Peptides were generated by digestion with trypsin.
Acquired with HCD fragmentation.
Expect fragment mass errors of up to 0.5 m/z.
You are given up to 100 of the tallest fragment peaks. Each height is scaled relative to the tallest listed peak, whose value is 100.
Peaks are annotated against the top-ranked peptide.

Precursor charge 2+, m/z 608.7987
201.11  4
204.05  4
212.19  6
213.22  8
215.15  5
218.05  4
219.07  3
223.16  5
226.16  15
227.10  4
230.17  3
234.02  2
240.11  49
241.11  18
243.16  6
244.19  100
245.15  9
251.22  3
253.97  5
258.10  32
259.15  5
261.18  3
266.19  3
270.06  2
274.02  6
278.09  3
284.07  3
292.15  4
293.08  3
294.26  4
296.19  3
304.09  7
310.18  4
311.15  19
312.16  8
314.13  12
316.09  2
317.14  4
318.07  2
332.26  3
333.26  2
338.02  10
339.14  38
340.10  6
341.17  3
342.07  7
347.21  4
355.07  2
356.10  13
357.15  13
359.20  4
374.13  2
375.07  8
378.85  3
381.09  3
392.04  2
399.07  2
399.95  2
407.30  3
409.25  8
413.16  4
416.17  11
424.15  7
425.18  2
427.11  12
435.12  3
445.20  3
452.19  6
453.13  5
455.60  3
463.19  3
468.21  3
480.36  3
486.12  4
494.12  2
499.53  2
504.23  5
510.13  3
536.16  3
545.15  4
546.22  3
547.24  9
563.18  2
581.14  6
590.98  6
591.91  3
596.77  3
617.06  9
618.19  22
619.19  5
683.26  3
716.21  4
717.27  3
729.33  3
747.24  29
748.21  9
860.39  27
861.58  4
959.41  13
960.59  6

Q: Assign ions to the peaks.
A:
* 244.19 = y2
* 359.20 = y3
* 416.17 = y4
* 547.24 = y5
* 618.19 = y6
* 747.24 = y7
* 860.39 = y8
* 959.41 = y9
* 258.10 = b2
* 357.15 = b3
* 226.16 = y2-H2O
* 729.33 = y7-H2O
* 240.11 = b2-H2O
* 339.14 = b3-H2O
* 452.19 = b4-H2O
* 230.17 = a2
* 619.19 = y6 13C
* 748.21 = y7 13C
* 861.58 = y8 13C
* 960.59 = y9 13C

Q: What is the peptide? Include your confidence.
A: EQVIEAMGDPK, 99%